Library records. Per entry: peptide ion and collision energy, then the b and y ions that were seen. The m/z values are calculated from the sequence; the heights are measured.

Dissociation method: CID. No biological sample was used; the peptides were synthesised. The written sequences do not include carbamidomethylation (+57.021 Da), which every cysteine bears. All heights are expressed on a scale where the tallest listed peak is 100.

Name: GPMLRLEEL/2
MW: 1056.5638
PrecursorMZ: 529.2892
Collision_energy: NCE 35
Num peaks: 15
261.145 8 y2
286.122 3 b3
390.187 6 y3
399.206 11 b4
452.252 4 y7²⁺
463.742 100 b8²⁺
500.778 26 y8²⁺
503.271 8 y4
555.307 12 b5
659.372 12 y5
668.391 9 b6
772.456 14 y6
797.434 45 b7
903.497 7 y7
926.476 24 b8

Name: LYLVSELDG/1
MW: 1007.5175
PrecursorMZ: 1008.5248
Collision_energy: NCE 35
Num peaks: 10
390.239 4 b3
489.307 8 b4
520.225 4 y5
576.339 3 b5
619.293 4 y6
705.382 26 b6
732.377 7 y7
818.466 47 b7
895.441 2 y8
933.493 100 b8

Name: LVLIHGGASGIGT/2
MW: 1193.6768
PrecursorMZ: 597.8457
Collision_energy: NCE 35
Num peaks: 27
177.087 5 y2
213.160 9 b2
290.171 2 y3
326.244 10 b3
347.193 4 y4
434.225 9 y5
435.227 2 y10²⁺
439.328 7 b4
453.264 33 b10²⁺
491.769 26 y11²⁺
505.262 2 y6
509.806 69 b11²⁺
538.317 75 b12²⁺
541.304 3 y12²⁺
562.283 1 y7
576.387 11 b5
619.305 6 y8
633.408 2 b6
690.430 5 b7
756.363 16 y9
761.467 21 b8
848.499 18 b9
869.448 13 y10
905.520 35 b10
982.532 32 y11
1018.604 100 b11
1075.626 9 b12

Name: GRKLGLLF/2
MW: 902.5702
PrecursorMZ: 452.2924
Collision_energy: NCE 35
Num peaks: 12
166.086 11 y1
214.130 2 b2
279.170 14 y2
313.211 10 b6²⁺
342.225 6 b3
369.753 100 b7²⁺
423.782 2 y7²⁺
455.309 3 b4
512.330 6 b5
625.414 38 b6
690.455 3 y6
738.498 13 b7

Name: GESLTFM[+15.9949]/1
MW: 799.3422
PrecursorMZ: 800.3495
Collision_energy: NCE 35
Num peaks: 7
313.122 56 y2
387.187 3 b4
414.169 70 y3
488.235 36 b5
527.253 19 y4
614.285 42 y5
635.304 100 b6

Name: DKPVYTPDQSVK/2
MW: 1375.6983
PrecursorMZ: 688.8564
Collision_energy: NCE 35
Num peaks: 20
244.129 8 b2
333.213 2 y3
341.182 1 b3
352.684 1 b6²⁺
440.250 4 b4
458.724 1 b8²⁺
461.272 14 y4
567.295 63 y10²⁺
576.299 2 y5
603.314 11 b5
615.804 1 b11²⁺
631.343 51 y11²⁺
673.352 24 y6
704.361 5 b6
774.399 30 y7
916.441 15 b8
937.463 42 y8
1036.531 9 y9
1133.584 100 y10
1230.600 3 b11

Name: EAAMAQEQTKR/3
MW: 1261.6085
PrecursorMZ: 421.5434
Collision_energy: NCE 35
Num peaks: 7
331.185 10 y5²⁺
395.214 17 y6²⁺
430.733 100 y7²⁺
496.253 10 y8²⁺
531.772 10 y9²⁺
532.320 7 y4
567.290 1 y10²⁺

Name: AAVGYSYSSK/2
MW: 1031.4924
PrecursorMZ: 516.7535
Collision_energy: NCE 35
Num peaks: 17
234.145 2 y2
242.150 16 b3
299.171 8 b4
321.177 5 y3
396.182 3 y7²⁺
445.716 100 y8²⁺
462.235 13 b5
481.235 6 y9²⁺
484.240 9 y4
549.267 4 b6
571.272 20 y5
712.330 3 b7
734.336 26 y6
791.357 84 y7
799.362 3 b8
886.394 1 b9
890.425 33 y8

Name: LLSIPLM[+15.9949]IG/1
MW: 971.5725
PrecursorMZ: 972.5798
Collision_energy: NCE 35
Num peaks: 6
336.159 3 y3
546.296 100 y5
659.380 7 y6
746.412 6 y7
784.464 5 b7
897.548 5 b8

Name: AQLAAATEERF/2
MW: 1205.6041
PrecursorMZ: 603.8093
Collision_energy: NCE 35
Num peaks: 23
200.103 32 b2
313.187 42 b3
322.187 14 y2
341.164 4 y5²⁺
384.224 29 b4
412.201 2 y7²⁺
447.719 2 y8²⁺
451.230 30 y3
455.261 42 b5
504.261 17 y9²⁺
521.270 92 b10²⁺
526.298 33 b6
568.291 9 y10²⁺
580.273 30 y4
627.346 17 b7
681.320 84 y5
752.357 98 y6
756.389 14 b8
823.394 100 y7
885.431 10 b9
894.432 97 y8
1007.516 84 y9
1041.532 7 b10

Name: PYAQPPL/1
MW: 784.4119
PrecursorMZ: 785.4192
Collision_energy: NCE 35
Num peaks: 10
229.155 5 y2
261.123 4 b2
326.207 100 y3
332.160 5 b3
454.266 7 y4
460.219 54 b4
525.303 1 y5
557.272 18 b5
654.325 4 b6
688.366 3 y6

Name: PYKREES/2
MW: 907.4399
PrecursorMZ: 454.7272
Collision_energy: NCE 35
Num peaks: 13
235.092 1 y2
261.123 19 b2
324.669 3 y5²⁺
337.685 4 b5²⁺
389.218 3 b3
402.206 100 b6²⁺
406.201 27 y6²⁺
520.236 22 y4
545.319 3 b4
648.331 94 y5
674.362 7 b5
803.405 2 b6
811.394 35 y6

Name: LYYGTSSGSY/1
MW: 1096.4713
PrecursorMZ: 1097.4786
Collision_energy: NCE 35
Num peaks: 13
413.167 4 y4
440.218 4 b3
497.239 1 b4
500.199 8 y5
598.287 11 b5
601.246 8 y6
658.268 24 y7
685.319 9 b6
772.351 9 b7
821.331 100 y8
829.373 12 b8
916.405 34 b9
984.395 4 y9